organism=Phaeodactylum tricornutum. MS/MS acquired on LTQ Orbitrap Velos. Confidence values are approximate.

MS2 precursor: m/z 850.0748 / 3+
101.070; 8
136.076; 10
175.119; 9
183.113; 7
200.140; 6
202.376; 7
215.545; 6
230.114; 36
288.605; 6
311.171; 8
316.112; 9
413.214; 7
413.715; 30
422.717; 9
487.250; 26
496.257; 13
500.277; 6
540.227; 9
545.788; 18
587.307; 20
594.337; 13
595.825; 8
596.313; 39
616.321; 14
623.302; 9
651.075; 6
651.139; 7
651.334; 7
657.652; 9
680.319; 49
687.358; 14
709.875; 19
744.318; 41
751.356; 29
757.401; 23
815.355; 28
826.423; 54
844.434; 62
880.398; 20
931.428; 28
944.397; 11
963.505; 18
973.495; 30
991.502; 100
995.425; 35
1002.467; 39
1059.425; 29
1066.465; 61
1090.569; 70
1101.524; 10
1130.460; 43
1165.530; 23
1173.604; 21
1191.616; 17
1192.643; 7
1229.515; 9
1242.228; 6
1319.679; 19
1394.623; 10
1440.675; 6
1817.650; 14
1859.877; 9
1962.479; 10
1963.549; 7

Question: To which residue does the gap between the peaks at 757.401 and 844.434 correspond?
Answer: A residue mass of 87.032, that of serine (S), matches the observed gap of 87.033.

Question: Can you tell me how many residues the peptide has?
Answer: Residues: 20.

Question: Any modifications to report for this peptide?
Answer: Yes, the peptide has an iTRAQ 8-plex tag on the N-terminus, oxidation on M17 and oxidation on M18.

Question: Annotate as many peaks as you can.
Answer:
- 175.119: y1
- 540.227: y4
- 744.318: y6
- 815.355: y7
- 944.397: y8
- 1059.425: y9
- 1130.460: y10
- 1229.515: y11
- 594.337: b3
- 757.401: b4
- 844.434: b5
- 991.502: b6
- 1090.569: b7
- 1191.616: b8
- 1319.679: b9
- 623.302: y5-CH4SO
- 680.319: y6-CH4SO
- 751.356: y7-CH4SO
- 880.398: y8-CH4SO
- 995.425: y9-CH4SO
- 1066.465: y10-CH4SO
- 1165.530: y11-CH4SO
- 1394.623: y13-CH4SO
- 826.423: b5-H2O
- 973.495: b6-H2O
- 1173.604: b8-H2O
- 963.505: a6
- 230.114: internal TQ
- 316.112: internal ADE
- 101.070: Q immonium
- 136.076: Y immonium

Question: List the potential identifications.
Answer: (itraq8)-TSTYSFVTQVADEAGFM(ox)M(ox)AR
Confidence: very strong

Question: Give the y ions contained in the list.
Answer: y1, y4, y6, y7, y8, y9, y10 and y11.

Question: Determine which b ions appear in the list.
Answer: b3, b4, b5, b6, b7, b8 and b9.